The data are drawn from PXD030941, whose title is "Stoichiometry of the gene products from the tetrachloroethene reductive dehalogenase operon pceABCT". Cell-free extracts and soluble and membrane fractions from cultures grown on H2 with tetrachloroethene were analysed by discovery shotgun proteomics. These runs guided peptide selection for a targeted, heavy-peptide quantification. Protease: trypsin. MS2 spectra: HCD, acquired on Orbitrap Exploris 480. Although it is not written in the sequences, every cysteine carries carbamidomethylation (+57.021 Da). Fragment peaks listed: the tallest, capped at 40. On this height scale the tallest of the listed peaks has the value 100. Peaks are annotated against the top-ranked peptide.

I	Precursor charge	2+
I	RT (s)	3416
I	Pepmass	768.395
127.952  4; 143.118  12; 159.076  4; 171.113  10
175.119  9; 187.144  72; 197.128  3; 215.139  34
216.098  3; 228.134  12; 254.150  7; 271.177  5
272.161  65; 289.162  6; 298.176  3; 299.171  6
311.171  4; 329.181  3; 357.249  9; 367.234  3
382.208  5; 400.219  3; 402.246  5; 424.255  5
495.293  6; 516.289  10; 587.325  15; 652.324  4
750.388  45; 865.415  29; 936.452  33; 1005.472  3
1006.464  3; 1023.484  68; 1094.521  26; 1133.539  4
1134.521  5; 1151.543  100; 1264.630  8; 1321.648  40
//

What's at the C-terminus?
R, that is, arginine.

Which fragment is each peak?
175.119  y1+ +R
289.162  y2+ +N
402.246  y3+ +L
516.289  y4+ +N
587.325  y5+ +A
750.388  y6+ +Y
865.415  y7+ +D
936.452  y8+ +A
1023.484  y9+ +S
1094.521  y10+ +A
1151.543  y11+ +G
1264.630  y12+ +L
1321.648  y13+ +G
215.139  b2+ +TL
272.161  b3+ +G
1005.472  y9-H2O+
1006.464  y9-NH3+
1133.539  y11-H2O+
652.324  y13-H2O++
197.128  b2-H2O+
254.150  b3-H2O+
367.234  b4-H2O+
424.255  b5-H2O+
495.293  b6-H2O+
187.144  a2+
143.118  int LG-CO
159.076  int AS
171.113  int LG
216.098  int GAS
228.134  int NL
299.171  int ANL
329.181  int LGAS

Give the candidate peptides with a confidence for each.
TLGLGASADYANLNR (prob. 0.99)

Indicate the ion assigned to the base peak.
m/z 1151.543: y11+, the last 11 residues (GASADYANLNR), charge 1+.

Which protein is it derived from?
Putative pyruvate, phosphate dikinase regulatory protein (ppsR, A0A857DEQ8), residues 214 to 228.

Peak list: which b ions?
b2 and b3.